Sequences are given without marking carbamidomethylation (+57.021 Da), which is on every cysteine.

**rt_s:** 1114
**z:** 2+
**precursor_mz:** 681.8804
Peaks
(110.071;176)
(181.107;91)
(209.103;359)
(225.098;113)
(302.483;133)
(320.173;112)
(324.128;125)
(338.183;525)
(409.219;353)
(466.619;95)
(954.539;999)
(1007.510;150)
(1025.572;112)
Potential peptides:
1. LSHAPGNGAAIGGLK (0.60)
2. none of these (0.40)
Observed mass: 1361.746 Da
Matched peaks: 110.071 = immonium H, 181.107 = internal HA-CO, 209.103 = internal HA, 225.098 = internal SH, 320.173 = b3-H2O, 338.183 = b3, 409.219 = b4, 954.539 = y11, 1025.572 = y12

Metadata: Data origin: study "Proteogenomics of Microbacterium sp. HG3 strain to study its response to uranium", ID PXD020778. Organism(s): Microbacterium sp. The protease used was trypsin. For these measurements the instrument was Q Exactive HF.